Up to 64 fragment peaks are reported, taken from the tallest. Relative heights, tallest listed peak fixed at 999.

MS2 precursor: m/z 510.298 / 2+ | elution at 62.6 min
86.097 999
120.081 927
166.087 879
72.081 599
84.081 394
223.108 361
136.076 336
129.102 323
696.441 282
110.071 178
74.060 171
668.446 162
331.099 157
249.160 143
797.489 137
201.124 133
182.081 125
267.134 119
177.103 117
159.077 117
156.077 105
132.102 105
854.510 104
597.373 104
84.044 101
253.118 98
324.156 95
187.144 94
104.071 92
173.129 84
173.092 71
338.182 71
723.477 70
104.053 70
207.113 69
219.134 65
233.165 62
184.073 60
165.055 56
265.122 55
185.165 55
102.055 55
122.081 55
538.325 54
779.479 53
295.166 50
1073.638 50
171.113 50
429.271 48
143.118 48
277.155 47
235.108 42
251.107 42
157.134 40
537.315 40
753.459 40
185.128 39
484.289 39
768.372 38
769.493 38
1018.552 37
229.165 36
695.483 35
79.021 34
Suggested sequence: LVRDLVTGF (near certain)
Modified residues: none
Calculated monoisotopic mass: 1018.5811 Da
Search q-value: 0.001
Source protein: U11/U12 small nuclear ribonucleoprotein 35 kDa protein (SNRNP35, Q16560)
Order taken from the database: L1-D4
What each peak is:
86.097 999 "imm(L/I)"
120.081 927 "imm(F)"
166.087 879 "y1"
72.081 599 "imm(V)"
84.081 394 "?"
223.108 361 "y2"
136.076 336 "?"
129.102 323 "?"
696.441 282 "b6"
110.071 178 "?"
74.060 171 "imm(T)"
668.446 162 "a6"
331.099 157 "?"
249.160 143 "?"
797.489 137 "b7"
201.124 133 "VT internal"
182.081 125 "?"
267.134 119 "?"
177.103 117 "?"
159.077 117 "TG internal"
156.077 105 "?"
132.102 105 "?"
854.510 104 "b8"
597.373 104 "b5"
84.044 101 "?"
253.118 98 "?"
324.156 95 "y3"
187.144 94 "?"
104.071 92 "?"
173.129 84 "VT-CO internal"
173.092 71 "?"
338.182 71 "?"
723.477 70 "?"
104.053 70 "?"
207.113 69 "?"
219.134 65 "?"
233.165 62 "?"
184.073 60 "?"
165.055 56 "?"
265.122 55 "?"
185.165 55 "a2"
102.055 55 "?"
122.081 55 "?"
538.325 54 "?"
779.479 53 "b7-H2O"
295.166 50 "?"
1073.638 50 "?"
171.113 50 "?"
429.271 48 "?"
143.118 48 "?"
277.155 47 "?"
235.108 42 "?"
251.107 42 "?"
157.134 40 "?"
537.315 40 "?"
753.459 40 "?"
185.128 39 "?"
484.289 39 "b4"
768.372 38 "?"
769.493 38 "a7"
1018.552 37 "?"
229.165 36 "?"
695.483 35 "?"
79.021 34 "?"

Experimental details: Species in the dataset: Homo sapiens and Human immunodeficiency virus 1. The study examines how HLA-C*12:02-restricted CD8+ T cells select an HIV-1 Pol escape mutant (PolV472A) and how KIR2DL2+ NK cells recognise cells infected with it. HLA class I immunopeptidomes were profiled from CD4.221-C*12:02 cells infected with wild-type NL4-3 or the PolV472A mutant virus, each sample split into odd and even HPLC fraction pools. Sample conditions: strain: CD4.221-C*12:02; material: B lymphoblastoid cells; treatment: HIV-1 NL4-3 PolV472A infection; genotype: virus Pol V472A mutant; time: 3 days post infection; extract: HLA class I peptides (W6/32 immunoprecipitation); fraction: even fraction pool. A protease was not used on the sample before the peptides were measured. The spectra were recorded on Q Exactive HF.